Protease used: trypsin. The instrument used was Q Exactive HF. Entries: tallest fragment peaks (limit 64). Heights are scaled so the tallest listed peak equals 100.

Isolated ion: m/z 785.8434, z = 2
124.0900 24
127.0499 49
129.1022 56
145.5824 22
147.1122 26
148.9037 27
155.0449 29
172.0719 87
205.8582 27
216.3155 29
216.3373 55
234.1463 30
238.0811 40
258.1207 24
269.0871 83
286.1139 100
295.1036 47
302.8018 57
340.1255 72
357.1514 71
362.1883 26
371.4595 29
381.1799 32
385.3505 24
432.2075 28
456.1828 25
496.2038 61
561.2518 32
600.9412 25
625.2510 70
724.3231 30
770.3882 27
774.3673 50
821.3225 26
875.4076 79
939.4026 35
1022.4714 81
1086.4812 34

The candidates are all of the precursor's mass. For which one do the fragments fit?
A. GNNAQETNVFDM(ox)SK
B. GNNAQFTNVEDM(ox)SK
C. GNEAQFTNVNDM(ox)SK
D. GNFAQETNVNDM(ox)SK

Final answer: B, GNNAQFTNVEDM(ox)SK. Matches (b and y ions) = 8 for A, 11 for B, 5 for C and 5 for D.

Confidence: high
Peak assignments: 147.1122 (y1), 234.1463 (y2), 381.1799 (y3), 496.2038 (y4), 625.2510 (y5), 724.3231 (y6), 939.4026 (y8), 1086.4812 (y9), 172.0719 (b2), 286.1139 (b3), 357.1514 (b4), 129.1022 (y1-H2O), 432.2075 (y4-CH4SO), 561.2518 (y5-CH4SO), 774.3673 (y7-CH4SO), 821.3225 (y7-NH3), 875.4076 (y8-CH4SO), 1022.4714 (y9-CH4SO), 155.0449 (b2-NH3), 269.0871 (b3-NH3), 340.1255 (b4-NH3), 258.1207 (a3)